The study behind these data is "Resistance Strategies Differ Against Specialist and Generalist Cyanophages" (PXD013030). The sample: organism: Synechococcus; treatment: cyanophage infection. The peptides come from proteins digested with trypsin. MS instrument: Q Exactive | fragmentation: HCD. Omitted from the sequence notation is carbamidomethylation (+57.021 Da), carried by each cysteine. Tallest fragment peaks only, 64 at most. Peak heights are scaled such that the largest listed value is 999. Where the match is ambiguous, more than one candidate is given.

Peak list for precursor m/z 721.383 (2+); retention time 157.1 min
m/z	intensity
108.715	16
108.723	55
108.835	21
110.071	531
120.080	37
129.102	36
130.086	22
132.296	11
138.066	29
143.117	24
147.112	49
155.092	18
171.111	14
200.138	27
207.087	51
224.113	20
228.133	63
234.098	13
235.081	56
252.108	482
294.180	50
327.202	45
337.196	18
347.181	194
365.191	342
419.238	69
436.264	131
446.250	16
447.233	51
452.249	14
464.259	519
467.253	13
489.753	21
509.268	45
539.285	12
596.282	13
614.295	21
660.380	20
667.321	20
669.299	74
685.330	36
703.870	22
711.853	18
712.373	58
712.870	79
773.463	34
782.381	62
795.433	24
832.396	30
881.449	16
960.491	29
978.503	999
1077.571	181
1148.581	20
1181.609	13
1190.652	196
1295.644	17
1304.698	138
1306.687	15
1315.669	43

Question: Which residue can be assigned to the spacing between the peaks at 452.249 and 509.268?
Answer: The spacing of 57.019 matches glycine (G), whose residue mass is 57.021.

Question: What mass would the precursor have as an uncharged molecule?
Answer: 1440.751 Da, obtained as 2 × (m/z − 1.00728).

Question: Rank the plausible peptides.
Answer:
1. HNLVPVLCGSAFK | 99%

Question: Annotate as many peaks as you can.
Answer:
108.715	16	?
108.723	55	?
108.835	21	?
110.071	531	Imm-H
120.080	37	Imm-F
129.102	36	y1-H2O
130.086	22	y1-NH3
132.296	11	?
138.066	29	?
143.117	24	?
147.112	49	y1
155.092	18	?
171.111	14	?
200.138	27	int. NL-CO
207.087	51	?
224.113	20	a2
228.133	63	int. NL
234.098	13	b2-H2O
235.081	56	b2-NH3
252.108	482	b2
294.180	50	y2
327.202	45	int. NLV
337.196	18	a3
347.181	194	b3-H2O
365.191	342	b3
419.238	69	?
436.264	131	a4
446.250	16	b4-H2O
447.233	51	b4-NH3
452.249	14	y4
464.259	519	b4
467.253	13	b8(2+)
489.753	21	y9(2+)
509.268	45	y5
539.285	12	?
596.282	13	?
614.295	21	int. PVLCGS
660.380	20	b6
667.321	20	?
669.299	74	y6
685.330	36	?
703.870	22	?
711.853	18	?
712.373	58	prec-H2O(2+)
712.870	79	prec-NH3(2+)
773.463	34	b7
782.381	62	y7
795.433	24	?
832.396	30	?
881.449	16	y8
960.491	29	y9-H2O
978.503	999	y9
1077.571	181	?
1148.581	20	b11
1181.609	13	?
1190.652	196	y11
1295.644	17	b12
1304.698	138	y12
1306.687	15	?
1315.669	43	?

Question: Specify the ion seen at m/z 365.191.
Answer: The peak at m/z 365.191 comes from b3, that is, the first 3 residues (HNL), charge 1+.

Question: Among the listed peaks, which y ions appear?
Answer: y1, y2, y4, y5, y6, y7, y8, y9, y11 and y12.

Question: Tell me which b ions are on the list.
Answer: b2, b3, b4, b6, b7, b8, b11 and b12.

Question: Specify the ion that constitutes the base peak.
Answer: What appears at m/z 978.503 is y9, namely the last 9 residues (PVLCGSAFK), charge 1+.